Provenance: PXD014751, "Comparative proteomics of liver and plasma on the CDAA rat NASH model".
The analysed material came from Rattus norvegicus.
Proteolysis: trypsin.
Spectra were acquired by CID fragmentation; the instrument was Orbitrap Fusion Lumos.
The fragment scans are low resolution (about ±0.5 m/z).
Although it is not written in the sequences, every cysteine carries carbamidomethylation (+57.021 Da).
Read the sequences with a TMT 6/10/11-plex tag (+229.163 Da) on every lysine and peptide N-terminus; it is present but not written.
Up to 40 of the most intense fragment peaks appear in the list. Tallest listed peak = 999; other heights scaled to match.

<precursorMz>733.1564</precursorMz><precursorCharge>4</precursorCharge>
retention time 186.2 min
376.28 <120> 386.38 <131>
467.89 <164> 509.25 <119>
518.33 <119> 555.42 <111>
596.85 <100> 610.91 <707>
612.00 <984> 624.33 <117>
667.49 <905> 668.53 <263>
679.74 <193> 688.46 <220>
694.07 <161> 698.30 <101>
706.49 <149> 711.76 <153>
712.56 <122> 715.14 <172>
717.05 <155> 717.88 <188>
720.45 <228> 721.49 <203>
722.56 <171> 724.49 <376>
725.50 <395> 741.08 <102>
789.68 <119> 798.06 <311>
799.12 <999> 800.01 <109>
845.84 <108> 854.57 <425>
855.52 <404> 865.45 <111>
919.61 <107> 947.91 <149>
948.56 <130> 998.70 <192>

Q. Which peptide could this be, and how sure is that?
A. SGLHFYTGQLFNIPAITQAGHAK [confident, 99%]

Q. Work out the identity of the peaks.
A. {"799.12": "y13++", "612.00": "y10++", "667.49": "b10++", "610.91": "b9++", "854.57": "b13++", "725.50": "y12++", "798.06": "b12++", "998.70": "y17++", "467.89": "b6++", "947.91": "y16++", "386.38": "b5++", "376.28": "y1+", "518.33": "b7++", "624.33": "b4+", "919.61": "y15++", "741.08": "b11++"}

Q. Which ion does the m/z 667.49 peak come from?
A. Peak m/z 667.49 -> b10++: the first 10 residues (SGLHFYTGQL), charge 2+.